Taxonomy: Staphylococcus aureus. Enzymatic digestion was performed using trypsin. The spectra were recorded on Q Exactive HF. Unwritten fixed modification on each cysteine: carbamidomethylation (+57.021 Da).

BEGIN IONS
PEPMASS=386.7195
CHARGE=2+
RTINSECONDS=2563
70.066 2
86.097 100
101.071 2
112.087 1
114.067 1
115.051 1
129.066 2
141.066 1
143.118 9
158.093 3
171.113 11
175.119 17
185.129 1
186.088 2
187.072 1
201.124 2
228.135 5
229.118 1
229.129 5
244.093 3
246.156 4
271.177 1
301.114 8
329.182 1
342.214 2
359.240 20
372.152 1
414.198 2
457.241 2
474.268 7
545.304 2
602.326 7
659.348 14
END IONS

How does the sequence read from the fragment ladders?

The precursor is at m/z 386.7195, its charge is 2+, and its neutral mass is 771.424 Da.

y ions read from the C-terminal end; the starting point is water plus a proton (19.018):
y1 175.119: +156.101 = R
y2 246.156: +71.037 = A
y3 359.240: +113.084 = L/I
y4 474.268: +115.028 = D
y5 545.304: +71.036 = A
y6 602.326: +57.022 = G
y7 659.348: +57.022 = G
The whole peptide (MH+) lies 113.08 above the last y ion, matching L/I

b ions read from the N-terminal end; the starting point is a proton (1.007):
b2 171.113: +170.106 = maybe A + V, or G + L/I; order not shown
b3 228.135: +57.022 = G
b? 414.198: +186.063 = maybe W, or A + D, or E + G; order not shown
The whole peptide (MH+ - H2O) lies 340.22 above the last b ion, matching a gap (residues unknown)

Answer: the peptide is LGGADIAR, with calculated mass 771.424 Da. Note that the steps do not separate L from I.

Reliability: near certain
Fragment assignments: 86.097 -> L/I immonium, 359.240 -> y3, 175.119 -> y1, 659.348 -> y7, 171.113 -> b2, 143.118 -> a2, 301.114 -> int(GGAD), 602.326 -> y6, 474.268 -> y4, 229.129 -> y2-NH3, 228.135 -> b3, 246.156 -> y2, 158.093 -> y1-NH3, 244.093 -> int(GAD), 101.071 -> int(GA-CO), 201.124 -> int(DI-CO), 186.088 -> int(GGA), 414.198 -> b5, 129.066 -> int(GA), 457.241 -> y4-NH3, 342.214 -> y3-NH3, 545.304 -> y5, 185.129 -> int(IA), 112.087 -> R-NH3 immonium, 187.072 -> int(AD), 229.118 -> int(DI), 115.051 -> int(GG)